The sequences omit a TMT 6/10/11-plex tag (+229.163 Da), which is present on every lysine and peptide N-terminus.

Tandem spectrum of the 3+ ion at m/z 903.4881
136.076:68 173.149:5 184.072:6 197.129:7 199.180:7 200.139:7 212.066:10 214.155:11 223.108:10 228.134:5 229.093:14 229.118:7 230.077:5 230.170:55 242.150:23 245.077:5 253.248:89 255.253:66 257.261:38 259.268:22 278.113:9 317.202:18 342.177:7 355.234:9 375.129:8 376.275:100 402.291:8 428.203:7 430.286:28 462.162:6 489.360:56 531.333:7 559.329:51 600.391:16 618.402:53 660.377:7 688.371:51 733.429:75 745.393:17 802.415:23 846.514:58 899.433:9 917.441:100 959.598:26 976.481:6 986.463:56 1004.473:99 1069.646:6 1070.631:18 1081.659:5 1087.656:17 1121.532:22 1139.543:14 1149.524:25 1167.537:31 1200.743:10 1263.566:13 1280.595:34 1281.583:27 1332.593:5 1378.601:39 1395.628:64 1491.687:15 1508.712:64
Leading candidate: SIEEGGDSYNNLIQLIDELK (favoured); alternatively SIEEGGDSYNNLLQLIDELK (outside chance)
The sequence fits with Ile and with Leu.
Explained peaks for the first candidate:
| m/z | ion |
|---|---|
| 376.275 | y1 |
| 489.360 | y2 |
| 618.402 | y3 |
| 733.429 | y4 |
| 846.514 | y5 |
| 959.598 | y6 |
| 1087.656 | y7 |
| 1200.743 | y8 |
| 317.202 | b1 |
| 430.286 | b2 |
| 559.329 | b3 |
| 688.371 | b4 |
| 745.393 | b5 |
| 802.415 | b6 |
| 917.441 | b7 |
| 1004.473 | b8 |
| 1167.537 | b9 |
| 1281.583 | b10 |
| 1395.628 | b11 |
| 1508.712 | b12 |
| 600.391 | y3-18 |
| 1069.646 | y7-18 |
| 1070.631 | y7-17 |
| 899.433 | b7-18 |
| 986.463 | b8-18 |
| 1149.524 | b9-18 |
| 1263.566 | b10-18 |
| 1378.601 | b11-17 |
| 1491.687 | b12-17 |
| 402.291 | a2 |
| 531.333 | a3 |
| 660.377 | a4 |
| 976.481 | a8 |
| 1139.543 | a9 |
| 200.139 | internal NL-28 |
| 214.155 | internal IQ-28 |
| 228.134 | internal NL |
| 229.093 | internal NN |
| 229.118 | internal ID |
| 230.077 | internal GGD |
| 242.150 | internal IQ |
| 245.077 | internal DE |
| 278.113 | internal YN |
| 342.177 | internal NNL |
| 355.234 | internal LIQ |
| 136.076 | imm Y |
| 230.170 | intact tag |

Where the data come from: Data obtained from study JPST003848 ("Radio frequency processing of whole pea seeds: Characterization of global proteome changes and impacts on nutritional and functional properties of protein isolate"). Species of origin: Lathyrus oleraceus subsp. oleraceus. Sample details: material: seed protein isolate. Digested with trypsin. These spectra were measured on Q Exactive.